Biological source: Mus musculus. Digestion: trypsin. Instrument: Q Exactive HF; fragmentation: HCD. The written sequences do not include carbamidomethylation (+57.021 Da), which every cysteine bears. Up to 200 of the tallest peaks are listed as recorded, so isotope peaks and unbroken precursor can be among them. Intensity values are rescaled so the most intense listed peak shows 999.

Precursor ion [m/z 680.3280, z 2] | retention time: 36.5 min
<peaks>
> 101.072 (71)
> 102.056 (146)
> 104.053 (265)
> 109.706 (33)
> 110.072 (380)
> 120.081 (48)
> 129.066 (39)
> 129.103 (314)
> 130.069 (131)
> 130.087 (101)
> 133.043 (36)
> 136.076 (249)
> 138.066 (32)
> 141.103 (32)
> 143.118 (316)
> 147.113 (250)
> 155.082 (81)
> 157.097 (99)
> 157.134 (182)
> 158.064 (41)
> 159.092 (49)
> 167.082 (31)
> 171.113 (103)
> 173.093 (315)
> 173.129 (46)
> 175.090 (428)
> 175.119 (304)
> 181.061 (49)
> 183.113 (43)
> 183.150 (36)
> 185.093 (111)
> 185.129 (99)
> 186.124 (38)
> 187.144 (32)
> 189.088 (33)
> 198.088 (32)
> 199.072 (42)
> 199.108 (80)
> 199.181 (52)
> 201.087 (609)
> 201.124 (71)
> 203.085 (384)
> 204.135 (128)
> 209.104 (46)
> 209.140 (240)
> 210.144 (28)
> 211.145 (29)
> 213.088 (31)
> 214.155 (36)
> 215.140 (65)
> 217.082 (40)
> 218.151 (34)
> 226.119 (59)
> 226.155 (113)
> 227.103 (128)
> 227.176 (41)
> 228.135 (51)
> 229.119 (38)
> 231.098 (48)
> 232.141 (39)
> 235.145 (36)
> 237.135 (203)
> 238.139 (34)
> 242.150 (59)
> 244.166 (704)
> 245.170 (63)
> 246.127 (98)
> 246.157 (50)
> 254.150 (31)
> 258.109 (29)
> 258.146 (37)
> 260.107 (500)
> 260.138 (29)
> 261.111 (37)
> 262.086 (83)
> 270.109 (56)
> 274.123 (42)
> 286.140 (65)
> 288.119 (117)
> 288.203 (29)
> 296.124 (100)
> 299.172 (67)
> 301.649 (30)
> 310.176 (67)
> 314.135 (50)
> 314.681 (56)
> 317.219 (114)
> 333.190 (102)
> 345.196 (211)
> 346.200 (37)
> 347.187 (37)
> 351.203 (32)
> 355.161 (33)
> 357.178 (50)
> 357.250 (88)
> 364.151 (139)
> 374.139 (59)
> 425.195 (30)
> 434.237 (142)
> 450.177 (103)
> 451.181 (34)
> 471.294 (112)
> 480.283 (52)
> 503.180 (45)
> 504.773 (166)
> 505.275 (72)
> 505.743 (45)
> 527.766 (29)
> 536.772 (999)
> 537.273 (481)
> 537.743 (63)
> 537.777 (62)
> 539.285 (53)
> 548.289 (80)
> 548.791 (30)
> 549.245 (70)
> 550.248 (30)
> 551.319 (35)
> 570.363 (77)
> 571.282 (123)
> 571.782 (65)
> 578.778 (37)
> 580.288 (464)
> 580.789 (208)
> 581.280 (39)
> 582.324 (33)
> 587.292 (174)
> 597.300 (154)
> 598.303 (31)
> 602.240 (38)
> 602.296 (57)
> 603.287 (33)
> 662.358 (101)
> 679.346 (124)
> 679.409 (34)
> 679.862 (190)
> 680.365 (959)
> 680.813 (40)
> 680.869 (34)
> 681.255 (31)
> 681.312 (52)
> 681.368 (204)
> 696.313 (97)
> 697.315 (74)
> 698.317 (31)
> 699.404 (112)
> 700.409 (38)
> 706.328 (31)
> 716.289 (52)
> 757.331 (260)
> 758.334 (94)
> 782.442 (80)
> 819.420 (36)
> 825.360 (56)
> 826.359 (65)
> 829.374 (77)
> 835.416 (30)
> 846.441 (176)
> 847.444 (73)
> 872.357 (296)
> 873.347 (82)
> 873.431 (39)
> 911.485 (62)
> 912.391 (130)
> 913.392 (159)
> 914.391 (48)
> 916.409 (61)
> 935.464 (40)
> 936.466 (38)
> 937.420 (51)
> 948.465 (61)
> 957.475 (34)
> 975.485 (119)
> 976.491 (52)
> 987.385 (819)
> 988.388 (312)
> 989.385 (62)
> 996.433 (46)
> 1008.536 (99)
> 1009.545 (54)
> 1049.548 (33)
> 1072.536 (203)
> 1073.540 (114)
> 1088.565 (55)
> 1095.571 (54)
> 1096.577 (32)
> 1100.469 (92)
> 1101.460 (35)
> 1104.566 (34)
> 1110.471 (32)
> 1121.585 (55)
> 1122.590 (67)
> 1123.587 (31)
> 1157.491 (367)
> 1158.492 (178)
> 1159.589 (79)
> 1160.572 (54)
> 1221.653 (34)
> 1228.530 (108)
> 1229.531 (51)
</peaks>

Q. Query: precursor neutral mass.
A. Using (m/z − 1.00728) × 2, the mass is 1358.641 Da.

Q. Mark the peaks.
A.
imm. E 102.06
imm. M 104.05
y1-H2O 129.10
y1-NH3 130.09
y1 147.11
a2 173.09
b2 201.09
y2-H2O 226.16
y2 244.17
y2 iso1 245.17
b3-H2O 270.11
b3 288.12
int. ESP-H2O 296.12
int. ESP 314.14
y3 357.25
int. PEM[Oxidation] 374.14
y4 471.29
int. PEM[Oxidation]E 503.18
y9-CH4SO 2+ 504.77
y9-CH4SO 2+ iso1 505.28
y9-H2O 2+ 527.77
y9 2+ 536.77
y9 2+ iso1 537.27
y9 2+ iso2 537.78
y10-CH4SO 2+ 548.29
y10-CH4SO 2+ iso1 548.79
y5 570.36
y10-H2O 2+ 571.28
y10-H2O 2+ iso1 571.78
y10 2+ 580.29
y10 2+ iso1 580.79
y6 699.40
y6 iso1 700.41
int. PEM[Oxidation]EVN 716.29
y7-CH4SO 782.44
b8-CH4SO 825.36
y7 846.44
y7 iso1 847.44
y8-CH4SO 911.49
y8-H2O 957.48
y8 975.49
y8 iso1 976.49
y9-CH4SO 1008.54
y9-CH4SO iso1 1009.55
y9 1072.54
y9 iso1 1073.54
y10-CH4SO 1095.57
y10-CH4SO iso1 1096.58

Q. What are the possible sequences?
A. AESPEM[Oxidation]EVNLPK
ID confidence: high
Alternatives: nothing close